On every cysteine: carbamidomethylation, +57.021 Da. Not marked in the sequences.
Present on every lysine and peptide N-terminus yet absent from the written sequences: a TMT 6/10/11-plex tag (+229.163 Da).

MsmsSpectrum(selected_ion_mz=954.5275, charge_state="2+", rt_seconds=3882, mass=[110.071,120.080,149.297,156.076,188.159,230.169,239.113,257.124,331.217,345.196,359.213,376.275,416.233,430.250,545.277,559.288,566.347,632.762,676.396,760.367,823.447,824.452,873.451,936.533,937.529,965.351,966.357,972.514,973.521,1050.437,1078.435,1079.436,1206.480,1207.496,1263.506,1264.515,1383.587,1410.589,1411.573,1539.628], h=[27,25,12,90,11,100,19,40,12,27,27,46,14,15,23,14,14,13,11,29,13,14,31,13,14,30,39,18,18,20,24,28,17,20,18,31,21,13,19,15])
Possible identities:
* DAESQLVLQEW[Trp->Kynurenin]K (0.90)
PTMs: oxidation to kynurenine on W11 | Calculated mass: 1907.0406 Da | Error: -0.1 ppm | Share of listed intensity explained: 36%
Assigned peaks: 230.169 (intact tag); 345.196 (b1); 376.275 (y1); 416.233 (b2); 545.277 (b3); 566.347 (y2); 760.367 (b5); 823.447 (y4); 873.451 (b6); 936.533 (y5); 937.529 (y5 iso1); 972.514 (b7); 973.521 (b7 iso1)

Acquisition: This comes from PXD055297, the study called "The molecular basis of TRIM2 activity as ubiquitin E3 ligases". The study's record names Homo sapiens and Mus musculus. Experimental condition: method: TMT isobaric labelling, high pH reversed-phase fractionation, nanoLC-MS/MS DDA; fraction: fraction 11. Enzyme used for proteolysis: trypsin. Fragmentation used: HCD.